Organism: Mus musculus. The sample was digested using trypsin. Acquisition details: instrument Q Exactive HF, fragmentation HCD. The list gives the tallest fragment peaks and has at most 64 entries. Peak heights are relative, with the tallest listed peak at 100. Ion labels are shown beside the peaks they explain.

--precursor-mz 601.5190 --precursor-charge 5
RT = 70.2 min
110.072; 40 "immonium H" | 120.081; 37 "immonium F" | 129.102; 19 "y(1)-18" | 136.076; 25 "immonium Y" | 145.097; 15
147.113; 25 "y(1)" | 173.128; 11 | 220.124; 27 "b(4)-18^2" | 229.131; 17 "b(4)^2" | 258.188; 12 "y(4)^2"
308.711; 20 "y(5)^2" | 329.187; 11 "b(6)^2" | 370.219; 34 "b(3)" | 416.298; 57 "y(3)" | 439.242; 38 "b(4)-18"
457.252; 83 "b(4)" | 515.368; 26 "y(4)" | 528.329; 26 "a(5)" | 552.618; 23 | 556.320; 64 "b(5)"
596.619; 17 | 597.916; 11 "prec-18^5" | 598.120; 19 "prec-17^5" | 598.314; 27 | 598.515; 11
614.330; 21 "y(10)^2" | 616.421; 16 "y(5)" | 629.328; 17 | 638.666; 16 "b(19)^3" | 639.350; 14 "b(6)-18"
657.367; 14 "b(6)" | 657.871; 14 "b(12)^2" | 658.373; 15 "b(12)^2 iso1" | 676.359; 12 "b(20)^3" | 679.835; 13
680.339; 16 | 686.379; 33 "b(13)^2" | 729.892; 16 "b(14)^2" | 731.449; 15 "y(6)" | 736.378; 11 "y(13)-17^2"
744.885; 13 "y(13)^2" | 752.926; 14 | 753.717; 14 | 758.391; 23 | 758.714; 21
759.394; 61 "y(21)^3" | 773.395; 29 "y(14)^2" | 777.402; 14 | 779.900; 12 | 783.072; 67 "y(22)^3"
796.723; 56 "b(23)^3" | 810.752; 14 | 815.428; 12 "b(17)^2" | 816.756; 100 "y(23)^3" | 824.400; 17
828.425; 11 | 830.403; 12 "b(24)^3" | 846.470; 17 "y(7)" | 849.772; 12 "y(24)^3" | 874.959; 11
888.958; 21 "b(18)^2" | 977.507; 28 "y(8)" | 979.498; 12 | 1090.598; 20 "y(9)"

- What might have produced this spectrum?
  #1 RNVSVTAYRPLGGSGGGFHLMDDTVIRK | 99%

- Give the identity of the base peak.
  The peak at m/z 816.756 is y(23)^3: the last 23 residues (TAYRPLGGSGGGFHLMDDTVIRK), charge 3+.

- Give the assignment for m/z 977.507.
  At m/z 977.507 the ion is y(8), which denotes the last 8 residues (MDDTVIRK), charge 1+.

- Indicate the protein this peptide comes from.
  1,5-anhydro-D-fructose reductase (Akr1e2, Q9DCT1), residues 194 to 221; number of other genes with the same peptide: 1.